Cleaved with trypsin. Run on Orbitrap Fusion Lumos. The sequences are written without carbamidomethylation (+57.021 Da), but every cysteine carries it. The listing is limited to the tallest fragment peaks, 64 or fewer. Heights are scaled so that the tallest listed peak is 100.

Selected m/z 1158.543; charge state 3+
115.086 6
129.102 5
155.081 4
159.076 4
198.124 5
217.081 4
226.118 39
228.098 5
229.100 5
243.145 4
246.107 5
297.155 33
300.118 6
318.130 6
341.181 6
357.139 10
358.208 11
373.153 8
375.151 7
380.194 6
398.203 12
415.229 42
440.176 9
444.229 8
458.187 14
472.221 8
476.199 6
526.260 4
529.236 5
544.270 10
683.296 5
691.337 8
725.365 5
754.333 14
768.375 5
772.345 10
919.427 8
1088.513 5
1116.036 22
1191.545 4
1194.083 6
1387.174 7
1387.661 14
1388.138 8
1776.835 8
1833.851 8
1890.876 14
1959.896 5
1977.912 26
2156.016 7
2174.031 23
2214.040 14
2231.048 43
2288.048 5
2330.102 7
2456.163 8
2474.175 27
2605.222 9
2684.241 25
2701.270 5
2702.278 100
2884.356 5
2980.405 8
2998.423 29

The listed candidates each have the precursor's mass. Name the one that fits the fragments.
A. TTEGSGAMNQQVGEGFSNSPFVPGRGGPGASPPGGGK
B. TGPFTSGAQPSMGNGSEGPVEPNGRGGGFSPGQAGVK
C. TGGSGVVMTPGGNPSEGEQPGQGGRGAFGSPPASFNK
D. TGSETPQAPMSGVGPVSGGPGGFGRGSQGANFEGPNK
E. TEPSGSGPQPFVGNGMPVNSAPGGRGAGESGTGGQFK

D.

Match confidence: 99%
Interpreted peaks: y3 at 358.208 | y4 at 415.229 | y5 at 544.270 | y6 at 691.337 | y18 at 1776.835 | y19 at 1833.851 | y20 at 1890.876 | y21 at 1977.912 | y23 at 2174.031 | y24 at 2231.048 | y24²⁺ at 1116.036 | y25 at 2330.102 | y26²⁺ at 1194.083 | y27 at 2474.175 | y28 at 2605.222 | y29 at 2702.278 | y30²⁺ at 1387.174 | y32 at 2998.423 | b2 at 159.076 | b3 at 246.107 | b4 at 375.151 | b5 at 476.199 | b8 at 772.345 | y1-H2O at 129.102 | y2-H2O at 243.145 | y3-NH3 at 341.181 | y4-NH3 at 398.203 | y5-H2O at 526.260 | y21-H2O at 1959.896 | y23-H2O at 2156.016 | y24-NH3 at 2214.040 | y27-H2O at 2456.163 | y29-H2O at 2684.241 | y31-NH3 at 2884.356 | y32-H2O at 2980.405 | b3-H2O at 228.098 | b4-H2O at 357.139 | b5-H2O at 458.187 | b7-H2O at 683.296 | b8-H2O at 754.333 | internal GP at 155.081 | internal PQ-CO at 198.124 | internal SE at 217.081 | internal PQ at 226.118 | internal PM at 229.100 | internal PQA at 297.155 | internal SET-H2O at 300.118 | internal SET at 318.130 | internal PMSG at 373.153 | internal PMSGV at 472.221